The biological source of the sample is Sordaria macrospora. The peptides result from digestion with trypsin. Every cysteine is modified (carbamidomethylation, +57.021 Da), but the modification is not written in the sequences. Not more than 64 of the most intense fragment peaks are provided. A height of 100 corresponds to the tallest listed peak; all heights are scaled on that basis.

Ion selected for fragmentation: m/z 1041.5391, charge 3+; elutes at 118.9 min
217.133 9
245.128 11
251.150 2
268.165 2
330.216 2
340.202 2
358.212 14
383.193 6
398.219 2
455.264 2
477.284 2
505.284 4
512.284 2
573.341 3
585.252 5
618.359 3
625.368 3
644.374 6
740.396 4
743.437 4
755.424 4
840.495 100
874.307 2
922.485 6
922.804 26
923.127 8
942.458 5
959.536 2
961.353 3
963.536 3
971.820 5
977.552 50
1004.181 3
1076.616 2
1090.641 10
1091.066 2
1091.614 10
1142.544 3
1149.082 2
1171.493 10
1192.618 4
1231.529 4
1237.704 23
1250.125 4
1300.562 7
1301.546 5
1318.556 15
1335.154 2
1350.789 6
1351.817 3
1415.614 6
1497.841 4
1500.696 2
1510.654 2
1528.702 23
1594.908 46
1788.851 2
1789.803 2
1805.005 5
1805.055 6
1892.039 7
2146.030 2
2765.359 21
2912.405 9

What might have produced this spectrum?
1. LPFPGLDSDCESPLPFLFLHPVAGIIDR: 98%

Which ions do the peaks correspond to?
y5 = 573.341, y6 = 644.374, y7 = 743.437, y8 = 840.495, y9 = 977.552, y10 = 1090.641, y11 = 1237.704, y12 = 1350.789, y13 = 1497.841, y14 = 1594.908, y16 = 1805.055, y19^2+ = 1091.066, y25 = 2765.359, b3 = 358.212, b4 = 455.264, b5 = 512.284, b6 = 625.368, b7 = 740.396, b9 = 942.458, b11 = 1231.529, b12 = 1318.556, b13 = 1415.614, b14 = 1528.702, b19 = 2146.030, y9-H2O = 959.536, b3-H2O = 340.202, b12-H2O = 1300.562, a3 = 330.216, a14 = 1500.696, internal-PF-CO = 217.133, internal-PF = 245.128, internal-LH = 251.150, internal-PGL = 268.165, internal-PGLD = 383.193, internal-FLH = 398.219, internal-PFLF = 505.284, internal-PGLDSD = 585.252, internal-PFLFLH = 755.424

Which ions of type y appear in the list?
y5, y6, y7, y8, y9, y10, y11, y12, y13, y14, y16, y19 and y25.